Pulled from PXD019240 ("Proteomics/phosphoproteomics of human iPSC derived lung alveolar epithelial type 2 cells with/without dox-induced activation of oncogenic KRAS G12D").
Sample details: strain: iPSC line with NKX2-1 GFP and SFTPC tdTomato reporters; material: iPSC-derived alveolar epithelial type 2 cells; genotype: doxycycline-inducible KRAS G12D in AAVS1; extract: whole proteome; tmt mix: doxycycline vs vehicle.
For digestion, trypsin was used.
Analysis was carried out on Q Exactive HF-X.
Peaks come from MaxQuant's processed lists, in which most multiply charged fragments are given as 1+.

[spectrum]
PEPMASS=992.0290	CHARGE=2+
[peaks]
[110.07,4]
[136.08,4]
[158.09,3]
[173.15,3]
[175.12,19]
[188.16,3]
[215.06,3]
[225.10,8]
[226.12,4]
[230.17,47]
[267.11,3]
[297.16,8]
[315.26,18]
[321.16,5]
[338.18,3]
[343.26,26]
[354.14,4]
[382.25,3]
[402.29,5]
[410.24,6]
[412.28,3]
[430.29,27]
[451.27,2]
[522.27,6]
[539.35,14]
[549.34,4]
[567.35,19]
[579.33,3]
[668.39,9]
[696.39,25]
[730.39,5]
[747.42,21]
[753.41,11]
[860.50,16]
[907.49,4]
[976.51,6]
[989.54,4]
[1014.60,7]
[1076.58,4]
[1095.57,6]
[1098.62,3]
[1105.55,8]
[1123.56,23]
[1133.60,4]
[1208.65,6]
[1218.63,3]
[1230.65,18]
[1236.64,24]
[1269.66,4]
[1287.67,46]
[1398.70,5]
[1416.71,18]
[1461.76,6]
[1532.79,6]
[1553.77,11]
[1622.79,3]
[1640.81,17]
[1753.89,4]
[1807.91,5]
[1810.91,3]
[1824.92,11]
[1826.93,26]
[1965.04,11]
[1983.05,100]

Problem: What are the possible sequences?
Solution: (tmt)-LSHEGPGSELPAGALYR
Assignment confidence: 0.99
Other contenders: none close

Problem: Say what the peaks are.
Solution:
H immonium 110.07
Y immonium 136.08
y1-NH3 158.09
y1 175.12
int(SH) 225.10
int(PAG) 226.12
intact tag 230.17
int(HE) 267.11
int(PAGA) 297.16
a1 315.26
y2-NH3 321.16
y2 338.18
b1 343.26
int(SHE) 354.14
a2 402.29
int(PAGAL) 410.24
b2-H2O 412.28
b2 430.29
y3 451.27
a3 539.35
b3-H2O 549.34
b3 567.35
y5 579.33
a4 668.39
b4 696.39
y7-NH3 730.39
y7 747.42
b5 753.41
y8 860.50
b7 907.49
b8-H2O 976.51
y9 989.54
y10 1076.58
a9 1095.57
b9-H2O 1105.55
b9 1123.56
y11 1133.60
a10 1208.65
b10-H2O 1218.63
y12 1230.65
b10 1236.64
y13-H2O 1269.66
y13 1287.67
y14-H2O 1398.70
y14 1416.71
b13 1461.76
b14 1532.79
y15 1553.77
y16-H2O 1622.79
y16 1640.81
parent 1983.05

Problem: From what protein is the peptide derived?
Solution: Dynactin subunit 1 (DCTN1, Q14203), residues 1134 to 1150.

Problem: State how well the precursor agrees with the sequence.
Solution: That is an error of +0.5 ppm, since the calculated m/z is 992.0285.

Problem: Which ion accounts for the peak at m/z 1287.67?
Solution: What appears at m/z 1287.67 is y13, namely the last 13 residues (GPGSELPAGALYR), charge 1+.